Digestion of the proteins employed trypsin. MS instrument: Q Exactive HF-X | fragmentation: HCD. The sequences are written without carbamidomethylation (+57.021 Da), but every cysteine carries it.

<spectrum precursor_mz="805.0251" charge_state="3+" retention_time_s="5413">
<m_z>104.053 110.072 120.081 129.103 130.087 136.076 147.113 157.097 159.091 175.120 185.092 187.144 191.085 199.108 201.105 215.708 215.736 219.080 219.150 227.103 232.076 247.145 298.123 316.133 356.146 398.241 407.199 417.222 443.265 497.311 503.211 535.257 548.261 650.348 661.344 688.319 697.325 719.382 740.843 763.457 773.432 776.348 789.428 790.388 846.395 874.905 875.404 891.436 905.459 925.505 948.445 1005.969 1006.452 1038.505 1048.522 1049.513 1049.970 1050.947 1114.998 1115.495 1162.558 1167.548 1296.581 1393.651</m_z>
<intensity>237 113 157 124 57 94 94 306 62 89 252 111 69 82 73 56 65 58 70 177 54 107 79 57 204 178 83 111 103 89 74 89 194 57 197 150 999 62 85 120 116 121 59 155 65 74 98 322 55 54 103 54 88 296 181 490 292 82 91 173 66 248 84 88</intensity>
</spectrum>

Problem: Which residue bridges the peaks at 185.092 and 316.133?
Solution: Measured gap 131.041 versus residue mass 131.040: a match to methionine (M).

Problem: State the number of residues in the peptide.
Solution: 20 residues in total.

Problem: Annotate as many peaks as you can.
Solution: 147.113: y_1 +K; 407.199: y_3 +ME; 535.257: y_4 +Q; 719.382: y_6 +AI; 905.459: y_7 +W; 1162.558: y_9 +EQ; 846.395: y_13²⁺; 874.905: y_14²⁺ +G; 948.445: y_15²⁺ +F; 1005.969: y_16²⁺ +D; 1114.998: y_18²⁺ +MS; 185.092: b_2 +SP; 316.133: b_3 +M; 129.103: y_1-H2O; 130.087: y_1-NH3; 298.123: b_3-H2O; 157.097: a_2; 104.053: imm M; 110.072: imm H; 120.081: imm F; 136.076: imm Y; 159.091: imm W; 875.404: y_14²⁺ M+1; 1115.495: y_18²⁺ M+1

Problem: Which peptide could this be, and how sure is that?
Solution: SPMSDFGTQHYEQWAIQMEK
Match probability: 0.99